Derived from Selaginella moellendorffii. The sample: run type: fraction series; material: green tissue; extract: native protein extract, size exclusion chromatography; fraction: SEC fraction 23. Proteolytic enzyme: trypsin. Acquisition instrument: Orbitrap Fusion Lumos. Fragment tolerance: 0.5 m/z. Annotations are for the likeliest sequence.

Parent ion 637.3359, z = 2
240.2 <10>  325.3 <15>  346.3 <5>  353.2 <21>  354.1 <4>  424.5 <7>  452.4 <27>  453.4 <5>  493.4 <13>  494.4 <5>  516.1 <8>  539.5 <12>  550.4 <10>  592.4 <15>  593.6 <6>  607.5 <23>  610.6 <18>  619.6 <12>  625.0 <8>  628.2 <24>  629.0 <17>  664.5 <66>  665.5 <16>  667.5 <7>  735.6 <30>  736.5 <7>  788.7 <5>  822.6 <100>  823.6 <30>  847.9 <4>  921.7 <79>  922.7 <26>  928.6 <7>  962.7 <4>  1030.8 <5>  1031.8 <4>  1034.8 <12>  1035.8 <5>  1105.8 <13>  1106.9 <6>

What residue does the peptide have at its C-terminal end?
Arginine, written R.

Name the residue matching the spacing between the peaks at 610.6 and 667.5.
Gap: 56.9 | Match: glycine (G) | Residue mass: 57.0

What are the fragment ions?
346.3 = y4, 493.4 = y5 +F, 550.4 = y6 +G, 607.5 = y7 +G, 664.5 = y8 +G, 735.6 = y9 +A, 822.6 = y10 +S, 921.7 = y11 +V, 1034.8 = y12 +I, 1105.8 = y13 +A, 240.2 = b3 +PAA, 353.2 = b4 +I, 452.4 = b5 +V, 539.5 = b6 +S, 610.6 = b7 +A, 667.5 = b8 +G, 928.6 = b11 +GGF, 325.3 = a4, 424.5 = a5, 354.1 = b4 iso1, 453.4 = b5 iso1, 494.4 = y5 iso1, 665.5 = y8 iso1, 736.5 = y9 iso1, 823.6 = y10 iso1, 922.7 = y11 iso1, 1035.8 = y12 iso1, 1106.9 = y13 iso1

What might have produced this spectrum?
- PAAIVSAGGGFGGGR (confidence 99%)